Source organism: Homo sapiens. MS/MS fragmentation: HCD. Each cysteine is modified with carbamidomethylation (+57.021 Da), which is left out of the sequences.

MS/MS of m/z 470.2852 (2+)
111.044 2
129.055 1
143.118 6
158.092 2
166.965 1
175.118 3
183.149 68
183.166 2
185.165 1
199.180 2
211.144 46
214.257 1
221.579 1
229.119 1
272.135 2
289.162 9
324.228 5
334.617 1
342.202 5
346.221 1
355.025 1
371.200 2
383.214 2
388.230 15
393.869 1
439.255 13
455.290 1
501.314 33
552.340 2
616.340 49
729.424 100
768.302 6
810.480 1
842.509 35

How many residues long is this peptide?
It contains 8 residues.

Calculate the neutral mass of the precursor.
938.556 Da, calculated as (m/z − 1.00728) × 2.

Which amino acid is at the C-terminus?
Arginine, i.e. R.

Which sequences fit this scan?
PIIN[Deamidated]LVNR (0.99)

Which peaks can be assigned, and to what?
175.118: y1, 289.162: y2, 388.230: y3, 501.314: y4, 616.340: y5, 729.424: y6, 842.509: y7, 211.144: b2, 324.228: b3, 439.255: b4, 552.340: b5, 158.092: y1-NH3, 272.135: y2-NH3, 371.200: y3-NH3, 183.149: a2, 229.119: internal IN[Deamidated], 342.202: internal IIN[Deamidated], 455.290: internal IIN[Deamidated]L

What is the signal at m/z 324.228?
m/z 324.228, ion b3, the first 3 residues (PII), charge 1+.

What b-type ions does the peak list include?
b2, b3, b4 and b5.

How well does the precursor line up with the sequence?
The mass error is +1.0 ppm, as the calculated m/z is 470.2847.